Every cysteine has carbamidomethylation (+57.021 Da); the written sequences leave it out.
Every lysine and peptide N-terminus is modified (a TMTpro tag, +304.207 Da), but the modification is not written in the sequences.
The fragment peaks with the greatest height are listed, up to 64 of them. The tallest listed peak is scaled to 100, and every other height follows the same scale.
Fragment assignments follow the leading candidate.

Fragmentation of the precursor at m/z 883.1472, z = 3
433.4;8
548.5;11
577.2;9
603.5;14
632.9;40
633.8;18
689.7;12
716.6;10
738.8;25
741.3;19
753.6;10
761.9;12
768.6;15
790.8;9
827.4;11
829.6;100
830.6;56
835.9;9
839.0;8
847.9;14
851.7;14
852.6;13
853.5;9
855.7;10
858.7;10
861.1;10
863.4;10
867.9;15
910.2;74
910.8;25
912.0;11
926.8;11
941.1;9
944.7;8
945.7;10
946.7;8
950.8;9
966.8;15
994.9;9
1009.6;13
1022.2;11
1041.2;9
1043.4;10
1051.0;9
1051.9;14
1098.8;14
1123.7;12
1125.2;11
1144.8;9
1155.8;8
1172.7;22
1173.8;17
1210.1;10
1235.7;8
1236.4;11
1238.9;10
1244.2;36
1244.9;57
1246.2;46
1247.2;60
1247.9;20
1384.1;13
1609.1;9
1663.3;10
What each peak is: 433.4 -> y3, 738.8 -> y10^2+, 753.6 -> b4, 829.6 -> y7, 830.6 -> y7 M+1, 910.2 -> b10^2+, 944.7 -> y8, 1051.9 -> b13^2+, 1172.7 -> b7 or b15^2+
Proposed peptides:
- TSIFW(kyn)NDVKDPVSIEER | 0.35
Measured neutral mass: 2646.420 Da

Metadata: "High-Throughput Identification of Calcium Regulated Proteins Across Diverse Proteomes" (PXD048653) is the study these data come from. The biological material was derived from Homo sapiens. Conditions of this sample: strain: HEK293T; material: cell lysate, soluble fraction after heating; treatment: thermal gradient 42-62 °C (PISA). Proteolysis was carried out with trypsin. Measured on Orbitrap Eclipse (CID). Low-resolution MS/MS; allow 0.5 m/z on fragment masses.